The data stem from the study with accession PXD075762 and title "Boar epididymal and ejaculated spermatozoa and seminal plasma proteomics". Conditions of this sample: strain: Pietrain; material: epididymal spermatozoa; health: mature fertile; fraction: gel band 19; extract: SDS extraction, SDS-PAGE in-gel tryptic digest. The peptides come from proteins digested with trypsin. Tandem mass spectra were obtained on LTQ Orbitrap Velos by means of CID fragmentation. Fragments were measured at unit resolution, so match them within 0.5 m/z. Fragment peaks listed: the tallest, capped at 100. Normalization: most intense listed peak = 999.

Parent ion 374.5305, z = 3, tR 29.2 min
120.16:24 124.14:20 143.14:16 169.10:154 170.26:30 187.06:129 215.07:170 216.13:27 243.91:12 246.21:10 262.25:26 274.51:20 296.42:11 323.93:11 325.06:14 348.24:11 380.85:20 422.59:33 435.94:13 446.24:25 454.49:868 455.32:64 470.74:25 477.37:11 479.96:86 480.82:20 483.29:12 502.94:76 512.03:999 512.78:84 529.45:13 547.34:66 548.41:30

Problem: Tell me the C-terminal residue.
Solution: Arginine (R).

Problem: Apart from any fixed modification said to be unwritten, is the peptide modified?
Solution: Yes. The peptide carries the following: oxidation on M7.

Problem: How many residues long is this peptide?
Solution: 9 residues in total.

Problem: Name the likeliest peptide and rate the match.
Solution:
- VDFNVPM(ox)KR	99%

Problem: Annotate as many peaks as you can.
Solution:
  547.34 y(4)
  380.85 y(6)^2
  454.49 y(7)^2
  512.03 y(8)^2
  215.07 b(2)
  502.94 y(8)-H2O^2
  187.06 a(2)
  120.16 Imm-F
  548.41 y(4) M+1

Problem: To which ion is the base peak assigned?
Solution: m/z 512.03 represents y(8)^2, namely the last 8 residues (DFNVPMKR), charge 2+.